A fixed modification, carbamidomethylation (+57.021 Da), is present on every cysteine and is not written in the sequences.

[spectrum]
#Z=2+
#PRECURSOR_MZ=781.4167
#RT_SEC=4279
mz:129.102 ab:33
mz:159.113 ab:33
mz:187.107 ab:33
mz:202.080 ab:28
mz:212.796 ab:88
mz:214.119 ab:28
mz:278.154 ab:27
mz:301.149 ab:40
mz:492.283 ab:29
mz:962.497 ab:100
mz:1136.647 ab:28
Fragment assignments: y2 +MK = 278.154, y4 +TI = 492.283, y10 = 962.497, b2 +VS = 187.107, y1-H2O = 129.102, a2 = 159.113, NS internal = 202.080, VN internal = 214.119, SVN internal = 301.149
Candidates, best first:
1) VSVNSLGAAGDVTIMK [90%]
PTMs: none | Theoretical neutral mass: 1560.8181 Da | Intensity explained: 75% | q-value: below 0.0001 | Precursor neutral mass: 1560.819 Da

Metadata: The sample comes from Microbacterium sp. LEw-1055. Sample details: strain: Viu22. Digestion: trypsin. MS instrument: Q Exactive HF.